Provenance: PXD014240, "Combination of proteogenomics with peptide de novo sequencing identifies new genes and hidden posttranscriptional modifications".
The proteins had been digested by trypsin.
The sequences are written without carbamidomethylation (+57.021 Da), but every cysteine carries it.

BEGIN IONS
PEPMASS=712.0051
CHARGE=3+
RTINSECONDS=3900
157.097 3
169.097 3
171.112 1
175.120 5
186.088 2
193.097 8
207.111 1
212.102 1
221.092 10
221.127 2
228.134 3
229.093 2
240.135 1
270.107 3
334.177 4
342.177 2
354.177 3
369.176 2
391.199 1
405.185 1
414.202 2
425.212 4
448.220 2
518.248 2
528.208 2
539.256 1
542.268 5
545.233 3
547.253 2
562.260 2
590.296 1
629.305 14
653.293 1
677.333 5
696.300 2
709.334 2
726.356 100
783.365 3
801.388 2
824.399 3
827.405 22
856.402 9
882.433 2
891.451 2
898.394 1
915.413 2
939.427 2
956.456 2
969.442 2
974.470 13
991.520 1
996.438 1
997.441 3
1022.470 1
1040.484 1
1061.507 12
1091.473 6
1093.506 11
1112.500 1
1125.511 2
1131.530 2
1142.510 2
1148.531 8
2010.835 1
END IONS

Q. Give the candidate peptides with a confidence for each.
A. GYLNNPAANASSFTPSGYFR (99%)

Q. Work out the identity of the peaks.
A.
| m/z | ion |
|---|---|
| 175.120 | y1+ +R |
| 542.268 | y4+ +GYF |
| 629.305 | y5+ +S |
| 726.356 | y6+ +P |
| 827.405 | y7+ +T |
| 414.202 | y7++ |
| 974.470 | y8+ +F |
| 1061.507 | y9+ +S |
| 1148.531 | y10+ +S |
| 221.092 | b2+ +GY |
| 334.177 | b3+ +L |
| 448.220 | b4+ +N |
| 562.260 | b5+ +N |
| 801.388 | b8+ +PAA |
| 709.334 | y6-NH3+ |
| 956.456 | y8-H2O+ |
| 545.233 | b5-NH3+ |
| 898.394 | b9-NH3+ |
| 969.442 | b10-NH3+ |
| 1142.510 | b12-H2O+ |
| 193.097 | a2+ |
| 169.097 | internal PA |
| 186.088 | internal AN |
| 212.102 | internal NP |
| 228.134 | internal LN |
| 229.093 | internal NN |
| 240.135 | internal PAA |
| 342.177 | internal LNN |
| 354.177 | internal NPAA |
| 391.199 | internal YLN |
| 425.212 | internal PAANA |
Probable co-eluting peptide: FNFHPVNPSPGDFSAAWSR, charge 3, m/z 711.67; its peaks: y6+ 677.333, y7+ 824.399, y8+ 939.427, y10+ 1093.506